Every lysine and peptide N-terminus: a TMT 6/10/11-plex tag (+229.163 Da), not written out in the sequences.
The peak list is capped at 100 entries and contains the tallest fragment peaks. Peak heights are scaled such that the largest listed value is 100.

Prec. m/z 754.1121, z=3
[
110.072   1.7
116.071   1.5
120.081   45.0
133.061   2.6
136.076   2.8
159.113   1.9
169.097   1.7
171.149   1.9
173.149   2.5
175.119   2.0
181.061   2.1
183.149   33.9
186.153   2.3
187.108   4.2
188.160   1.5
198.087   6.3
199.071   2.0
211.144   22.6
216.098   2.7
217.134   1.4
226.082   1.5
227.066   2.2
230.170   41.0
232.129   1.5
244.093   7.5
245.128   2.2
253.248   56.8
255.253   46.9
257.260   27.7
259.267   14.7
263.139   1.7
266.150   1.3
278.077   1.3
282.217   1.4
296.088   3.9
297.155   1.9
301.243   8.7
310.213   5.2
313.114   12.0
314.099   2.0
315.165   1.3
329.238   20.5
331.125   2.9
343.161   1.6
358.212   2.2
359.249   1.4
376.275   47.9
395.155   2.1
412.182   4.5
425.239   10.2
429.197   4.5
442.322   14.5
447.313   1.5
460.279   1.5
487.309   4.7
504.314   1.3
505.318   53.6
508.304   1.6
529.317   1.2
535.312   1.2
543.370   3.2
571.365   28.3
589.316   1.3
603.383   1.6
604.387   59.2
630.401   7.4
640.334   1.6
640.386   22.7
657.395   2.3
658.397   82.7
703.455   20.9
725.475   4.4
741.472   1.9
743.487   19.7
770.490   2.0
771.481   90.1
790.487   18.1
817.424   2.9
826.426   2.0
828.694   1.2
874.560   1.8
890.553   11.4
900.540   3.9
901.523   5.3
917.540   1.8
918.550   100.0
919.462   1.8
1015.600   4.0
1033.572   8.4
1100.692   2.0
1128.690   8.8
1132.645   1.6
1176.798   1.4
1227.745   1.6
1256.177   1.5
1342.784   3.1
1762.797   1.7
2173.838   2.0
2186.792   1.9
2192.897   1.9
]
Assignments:
y1 +K: 376.275
y2 +E: 505.318
y3 +V: 604.387
y4 +V: 703.455
y5 +S: 790.487
y7 +DQ: 1033.572
y8 +V: 1132.645
b1 +V: 329.238
b2 +L: 442.322
b3 +E: 571.365
b4 +S: 658.397
b5 +I: 771.481
b6 +F: 918.550
b7 +P: 1015.600
b8 +I: 1128.690
b9 +V: 1227.745
b10 +D: 1342.784
y1-NH3: 359.249
y2-H2O: 487.309
y6-NH3: 901.523
b4-H2O: 640.386
b6-H2O: 900.540
a1: 301.243
a3: 543.370
a4: 630.401
a5: 743.487
a6: 890.553
a8: 1100.692
SV-CO internal: 159.113
SV-H2O internal: 169.097
PI-CO internal: 183.149
SV internal: 187.108
QS-H2O internal: 198.087
PI internal: 211.144
QS internal: 216.098
FP-CO internal: 217.134
DQ internal: 244.093
FP internal: 245.128
QSV-H2O internal: 297.155
PIV internal: 310.213
DQS-H2O internal: 313.114
QSV internal: 315.165
DQS internal: 331.125
VDQ internal: 343.161
IFP internal: 358.212
PIVD internal: 425.239
PIVDQS internal: 640.334
immonium F: 120.081
tag ion: 230.170
Likeliest peptide: VLESIFPIVDQSVVEK, probability 0.99
Mods: only the fixed ones
Formula: C99[13C]8H176N20[15N]2O30
Precursor error: +0.6 ppm
Bond coverage: 15 of 15
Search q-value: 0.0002
Precursor neutral mass: 2259.314 Da
Stretches of unproven order: none

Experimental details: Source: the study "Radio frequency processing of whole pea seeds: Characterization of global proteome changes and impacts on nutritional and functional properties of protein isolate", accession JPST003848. The sample is from Lathyrus oleraceus subsp. oleraceus. Sample conditions: material: seed protein isolate. Proteins were subjected to digestion with trypsin. Mass spectrometer: Q Exactive.